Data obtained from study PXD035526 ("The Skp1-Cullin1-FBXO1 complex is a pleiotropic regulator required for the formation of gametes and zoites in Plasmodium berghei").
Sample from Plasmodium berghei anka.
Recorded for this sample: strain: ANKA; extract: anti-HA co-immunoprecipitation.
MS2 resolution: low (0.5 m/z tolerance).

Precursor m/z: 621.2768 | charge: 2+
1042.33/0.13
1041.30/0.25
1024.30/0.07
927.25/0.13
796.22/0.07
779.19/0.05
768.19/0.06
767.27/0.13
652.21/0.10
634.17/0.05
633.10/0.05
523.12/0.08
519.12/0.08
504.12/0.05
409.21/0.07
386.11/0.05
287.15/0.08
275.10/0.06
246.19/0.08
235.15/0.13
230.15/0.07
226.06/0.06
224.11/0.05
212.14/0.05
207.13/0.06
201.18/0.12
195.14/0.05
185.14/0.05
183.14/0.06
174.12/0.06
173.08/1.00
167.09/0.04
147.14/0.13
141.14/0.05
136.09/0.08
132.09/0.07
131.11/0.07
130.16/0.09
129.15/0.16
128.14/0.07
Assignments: 147.14 (y1) | 246.19 (y2) | 409.21 (y3) | 523.12 (y4) | 652.21 (y5) | 767.27 (y6) | 927.25 (y7) | 1041.30 (y8) | 201.18 (b2) | 129.15 (y1-H2O) | 634.17 (y5-H2O) | 1024.30 (y8-NH3) | 183.14 (b2-H2O) | 173.08 (a2) | 287.15 (a3) | 136.09 (imm. Y) | 768.19 (y6 13C) | 1042.33 (y8 13C)
Shortlist:
- SINC(+57.02)DENYVK	99%
Elemental formula: C51H80N14O20S
Error: -0.3 ppm
Matched intensity: 67%
Residues whose order the peaks leave open: S1-I2